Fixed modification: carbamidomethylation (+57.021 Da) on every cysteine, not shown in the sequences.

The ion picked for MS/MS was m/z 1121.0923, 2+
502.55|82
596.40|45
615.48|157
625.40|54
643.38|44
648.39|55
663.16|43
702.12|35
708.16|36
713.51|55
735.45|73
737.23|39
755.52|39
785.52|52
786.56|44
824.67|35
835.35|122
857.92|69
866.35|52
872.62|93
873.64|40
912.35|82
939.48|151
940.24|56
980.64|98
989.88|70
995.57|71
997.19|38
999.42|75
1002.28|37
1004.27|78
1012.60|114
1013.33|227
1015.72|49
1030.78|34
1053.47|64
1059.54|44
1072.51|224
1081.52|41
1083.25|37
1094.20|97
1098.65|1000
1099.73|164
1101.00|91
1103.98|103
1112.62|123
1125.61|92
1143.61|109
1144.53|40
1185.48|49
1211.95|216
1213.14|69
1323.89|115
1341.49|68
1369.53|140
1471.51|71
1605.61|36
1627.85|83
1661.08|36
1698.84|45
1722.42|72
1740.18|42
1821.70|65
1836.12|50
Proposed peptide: LITNTASAEELPQ(deam)SGLINGVGR
Assignment confidence: high
Other contenders: none in contention
Formula: C95H161N27O35
Explained intensity: 54%
Cleavages seen: 9 of 21
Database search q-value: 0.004
Species: Serendipita vermifera
Stretches of unproven order: L1-T5, S7-A8, P12-Q13, G15-L16, N18-R22
Assignments:
| m/z | ion |
|---|---|
| 502.55 | y5 |
| 596.40 | b6-H2O |
| 615.48 | y6 |
| 735.45 | y14^2 |
| 755.52 | b8-NH3 |
| 785.52 | y8 |
| 872.62 | y9 |
| 1012.60 | b10-H2O |
| 1013.33 | b10-NH3 |
| 1030.78 | b10 |
| 1081.52 | y11-NH3 |
| 1098.65 | y11 |
| 1099.73 | y11 iso1 |
| 1125.61 | b11-H2O |
| 1143.61 | b11 |
| 1144.53 | b11 iso1 |
| 1211.95 | y12 |
| 1213.14 | y12 iso1 |
| 1323.89 | y13-NH3 |
| 1369.53 | b13 |
| 1627.85 | y16 |
| 1698.84 | y17 |
| 1740.18 | b17 |
| 1836.12 | b18-H2O |

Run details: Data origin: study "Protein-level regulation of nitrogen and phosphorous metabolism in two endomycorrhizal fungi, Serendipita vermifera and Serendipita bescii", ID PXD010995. Source species: Serendipita vermifera MAFF 305830. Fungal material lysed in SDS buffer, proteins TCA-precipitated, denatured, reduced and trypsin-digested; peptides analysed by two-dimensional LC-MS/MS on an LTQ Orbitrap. Sample conditions: method: 2D LC-MS/MS, LTQ Orbitrap. Digestion was done with trypsin. Fragments were measured at unit resolution, so match them within 0.5 m/z.